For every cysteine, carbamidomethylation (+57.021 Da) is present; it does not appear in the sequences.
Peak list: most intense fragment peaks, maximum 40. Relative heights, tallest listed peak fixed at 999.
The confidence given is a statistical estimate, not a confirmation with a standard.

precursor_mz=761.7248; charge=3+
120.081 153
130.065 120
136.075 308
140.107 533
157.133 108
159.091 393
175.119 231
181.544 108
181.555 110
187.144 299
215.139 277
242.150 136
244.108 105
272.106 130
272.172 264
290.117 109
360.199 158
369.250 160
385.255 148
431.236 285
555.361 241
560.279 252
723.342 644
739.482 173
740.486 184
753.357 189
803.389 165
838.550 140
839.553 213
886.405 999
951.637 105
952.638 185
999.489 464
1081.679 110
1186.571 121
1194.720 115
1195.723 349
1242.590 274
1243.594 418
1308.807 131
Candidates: {"MSAAQALK(+56.03)K(+56.03)GWLYYEAGQR": 0.90}
Monoisotopic mass: 2282.1518 Da
Mass error: +0.3 ppm
Source protein: Plectin (PLEC, Q15149)
Residues: 4505-4523
Organism: Homo sapiens
Precursor neutral mass: 2282.153 Da
Peak labels:
  136.075 Imm-Y
  159.091 Imm-W
  175.119 y1
  242.150 internal-K(+56.03)G
  244.108 internal-GW
  272.106 b3-18
  290.117 b3
  360.199 y3
  369.250 internal-K(+56.03)K(+56.03)
  431.236 y4
  560.279 y5
  723.342 y6
  886.405 y7
  999.489 y8
  1242.590 y10
  1243.594 y10 M+1

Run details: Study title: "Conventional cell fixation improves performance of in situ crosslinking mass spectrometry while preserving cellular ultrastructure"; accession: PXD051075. Species listed for the study: Escherichia coli and Homo sapiens. Digestion: trypsin. The instrument in this experiment was Orbitrap Eclipse; ions were fragmented by HCD.